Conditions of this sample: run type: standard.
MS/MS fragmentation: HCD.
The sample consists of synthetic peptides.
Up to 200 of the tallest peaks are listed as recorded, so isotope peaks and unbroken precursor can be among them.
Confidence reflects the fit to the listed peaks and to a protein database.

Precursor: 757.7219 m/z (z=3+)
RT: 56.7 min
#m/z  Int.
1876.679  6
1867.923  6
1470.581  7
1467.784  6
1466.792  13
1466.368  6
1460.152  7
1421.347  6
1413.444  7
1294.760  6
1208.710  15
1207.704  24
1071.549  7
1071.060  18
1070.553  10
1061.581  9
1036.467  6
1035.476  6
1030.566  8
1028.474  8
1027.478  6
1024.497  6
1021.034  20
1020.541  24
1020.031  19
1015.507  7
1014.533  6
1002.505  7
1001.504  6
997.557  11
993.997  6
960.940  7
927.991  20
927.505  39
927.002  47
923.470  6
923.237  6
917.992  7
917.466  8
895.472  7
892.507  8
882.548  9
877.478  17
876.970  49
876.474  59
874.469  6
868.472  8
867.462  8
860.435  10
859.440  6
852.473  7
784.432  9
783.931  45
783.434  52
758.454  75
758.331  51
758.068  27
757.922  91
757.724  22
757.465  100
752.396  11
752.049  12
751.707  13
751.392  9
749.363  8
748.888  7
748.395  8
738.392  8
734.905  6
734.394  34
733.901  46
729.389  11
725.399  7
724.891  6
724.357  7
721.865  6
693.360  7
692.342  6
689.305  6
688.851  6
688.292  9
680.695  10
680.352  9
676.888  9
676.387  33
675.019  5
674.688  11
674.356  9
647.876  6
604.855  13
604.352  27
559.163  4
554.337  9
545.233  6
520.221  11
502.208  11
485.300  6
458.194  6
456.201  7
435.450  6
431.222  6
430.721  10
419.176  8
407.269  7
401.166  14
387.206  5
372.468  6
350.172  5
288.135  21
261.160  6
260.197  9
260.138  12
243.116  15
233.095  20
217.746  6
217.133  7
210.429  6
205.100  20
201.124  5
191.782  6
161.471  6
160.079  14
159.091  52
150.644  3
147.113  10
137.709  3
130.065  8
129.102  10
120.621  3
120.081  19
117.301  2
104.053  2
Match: MTWTWVDGSPIDSKIFFIK
ID confidence: 99%
Modified residues: none
Calculated monoisotopic mass: 2270.1446 Da
Precursor error: -0.3 ppm
Explained intensity: 51%
Measured neutral mass: 2270.144 Da
Order taken from the database: P10-I11, S13-I15
What each peak is: 147.11 -> y1; 260.20 -> y2; 407.27 -> y3; 554.34 -> y4; 882.55 -> y7; 997.56 -> y8; 1207.70 -> y10; 604.35 -> y10²⁺; 1294.76 -> y11; 647.88 -> y11²⁺; 676.39 -> y12²⁺; 1466.79 -> y13; 733.90 -> y13²⁺; 783.43 -> y14²⁺; 876.47 -> y15²⁺; 927.00 -> y16²⁺; 1020.03 -> y17²⁺; 1070.55 -> y18²⁺; 233.10 -> b2; 419.18 -> b3; 520.22 -> b4; 129.10 -> y1-H2O; 724.89 -> y13-H2O²⁺; 725.40 -> y13-NH3²⁺; 867.46 -> y15-H2O²⁺; 917.99 -> y16-H2O²⁺; 401.17 -> b3-H2O; 502.21 -> b4-H2O; 688.29 -> b5-H2O; 205.10 -> a2; 751.71 -> prec-H2O³⁺; 757.72 -> prec³⁺; 260.14 -> internal TW-CO; 261.16 -> internal IF; 288.14 -> internal TW; 387.21 -> internal TWV; 104.05 -> imm(M); 120.08 -> imm(F); 159.09 -> imm(W); 604.86 -> y10²⁺ isotope; 676.89 -> y12²⁺ isotope; 783.93 -> y14²⁺ isotope; 784.43 -> y14²⁺ 2nd isotope; 876.97 -> y15²⁺ isotope; 877.48 -> y15²⁺ 2nd isotope; 927.51 -> y16²⁺ isotope; 1020.54 -> y17²⁺ isotope; 1021.03 -> y17²⁺ 2nd isotope; 1071.06 -> y18²⁺ isotope; 1208.71 -> y10 isotope; 1467.78 -> y13 isotope